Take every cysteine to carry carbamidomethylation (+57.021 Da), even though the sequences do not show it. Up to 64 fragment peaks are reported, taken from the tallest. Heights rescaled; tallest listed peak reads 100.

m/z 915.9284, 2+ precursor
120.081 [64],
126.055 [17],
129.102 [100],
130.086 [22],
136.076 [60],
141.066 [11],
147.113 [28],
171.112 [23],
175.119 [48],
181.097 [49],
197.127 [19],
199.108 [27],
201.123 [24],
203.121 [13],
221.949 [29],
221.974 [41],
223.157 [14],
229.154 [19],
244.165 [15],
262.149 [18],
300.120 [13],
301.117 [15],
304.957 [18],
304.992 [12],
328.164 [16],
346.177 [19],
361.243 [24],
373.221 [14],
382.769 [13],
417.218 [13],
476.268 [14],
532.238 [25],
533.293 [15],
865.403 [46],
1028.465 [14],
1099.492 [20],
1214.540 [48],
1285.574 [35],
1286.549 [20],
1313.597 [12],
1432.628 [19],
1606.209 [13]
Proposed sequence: ISPTFADAYSNMGN[Deamidated]TLK, probability 98%
Chemical formula: C80H123N19O28S; Mass error: -4.5 ppm; Bonds covered: 11 of 16; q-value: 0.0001; Protein match: UDP-N-acetylglucosamine--peptide N-acetylglucosaminyltransferase 110 kDa subunit (Ogt, Q8CGY8); Organism: Mus musculus; Measured neutral mass: 1829.842 Da
Marked peaks: {"y1": 147.113, "y3": 361.243, "y4": 476.268, "y5": 533.293, "y8": 865.403, "y9": 1028.465, "y10": 1099.492, "y11": 1214.540, "y12": 1285.574, "y13": 1432.628, "b2": 201.123, "y1-18": 129.102, "y1-17": 130.086, "internal PT-28": 171.112, "internal PT-18": 181.097, "internal PT": 199.108, "internal PTF-18": 328.164, "internal PTF": 346.177, "internal PTFAD": 532.238, "imm(F)": 120.081, "imm(Y)": 136.076}

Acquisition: Material from Mus musculus was analysed. Conditions of this sample: material: male germ cells; fraction: fraction 3. The peptides result from digestion with trypsin. Instrument and fragmentation method: Q Exactive HF, HCD.